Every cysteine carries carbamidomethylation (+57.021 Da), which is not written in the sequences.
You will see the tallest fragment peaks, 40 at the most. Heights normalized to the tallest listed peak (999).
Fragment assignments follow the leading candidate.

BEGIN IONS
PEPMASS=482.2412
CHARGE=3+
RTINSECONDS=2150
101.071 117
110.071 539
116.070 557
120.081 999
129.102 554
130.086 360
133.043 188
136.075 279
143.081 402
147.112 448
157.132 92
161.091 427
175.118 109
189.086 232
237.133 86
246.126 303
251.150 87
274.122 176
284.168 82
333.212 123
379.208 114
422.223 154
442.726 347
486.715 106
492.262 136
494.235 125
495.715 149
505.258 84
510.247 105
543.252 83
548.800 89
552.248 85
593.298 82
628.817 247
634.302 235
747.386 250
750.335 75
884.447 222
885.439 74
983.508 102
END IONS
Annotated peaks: {"y1 +K": 147.112, "y3 +SV": 333.212, "y5 +GD": 505.258, "y6 +E": 634.302, "y7 +I": 747.386, "y8 +H": 884.447, "y8^2": 442.726, "y9 +V": 983.508, "y9^2": 492.262, "y10^2 +L": 548.800, "y11^2 +C": 628.817, "b2 +ST": 189.086, "y1-H2O": 129.102, "y1-NH3": 130.086, "b5-H2O": 543.252, "a2": 161.091, "internal VH": 237.133, "internal CL-CO": 246.126, "internal HI": 251.150, "internal CL": 274.122, "internal CLVH": 510.247, "imm(H)": 110.071, "imm(C(cam))": 133.043}
Top hit: STCLVHIEGDSVK (almost certain, 99%)
PTMs: only the fixed ones
Formula: C60H101N17O22S
Mass error: -0.7 ppm
Matched intensity: 60%
Protein match: IQ domain-containing protein N (IQCN, Q9H0B3)
Position in protein: 268-280
Taxon: Homo sapiens
Precursor neutral mass: 1443.702 Da

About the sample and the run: Taxonomy: Homo sapiens. Sample details: material: ejaculated spermatozoa. Digestion protease: trypsin. Fragmentation used: HCD.